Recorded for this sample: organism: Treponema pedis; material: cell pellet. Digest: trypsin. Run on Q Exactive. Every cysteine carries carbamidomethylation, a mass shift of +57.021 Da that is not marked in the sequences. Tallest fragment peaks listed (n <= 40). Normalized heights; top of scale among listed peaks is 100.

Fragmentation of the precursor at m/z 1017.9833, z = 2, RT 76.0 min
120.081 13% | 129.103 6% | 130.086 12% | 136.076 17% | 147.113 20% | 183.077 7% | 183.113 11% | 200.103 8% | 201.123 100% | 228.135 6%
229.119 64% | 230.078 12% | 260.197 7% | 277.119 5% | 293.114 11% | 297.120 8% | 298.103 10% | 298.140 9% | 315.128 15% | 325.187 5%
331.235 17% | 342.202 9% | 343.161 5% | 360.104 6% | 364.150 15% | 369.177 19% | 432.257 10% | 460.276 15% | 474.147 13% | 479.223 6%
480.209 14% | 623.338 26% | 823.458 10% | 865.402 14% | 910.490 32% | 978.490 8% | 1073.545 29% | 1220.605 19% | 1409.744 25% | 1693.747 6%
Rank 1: DLINDDEFYSSLYEAIK
ID confidence: 99%
Modifications: none | Calculated monoisotopic mass: 2033.9470 Da | Error: +2.5 ppm | Intensity explained: 74% | Cleavages seen: 11 of 16 | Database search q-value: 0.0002 | Order not shown by the fragments: D1-L2, N4-E7, S11-L12
Peak labels: 201.123 a2+, 229.119 b2+, 910.490 y8+, 1073.545 y9+, 623.338 y5+, 147.113 y1+, 1220.605 y10+, 331.235 y3+, 136.076 imm. Y, 364.150 YEA internal, 460.276 y4+, 474.147 NDDE internal, 120.081 imm. F, 230.078 ND internal, 130.086 y1-NH3+, 293.114 YE internal, 823.458 y7+, 342.202 b3+, 260.197 y2+, 1693.747 y14+, 360.104 DDE internal, 129.103 y1-H2O+, 228.135 IN internal, 343.161 IND internal, 277.119 EF internal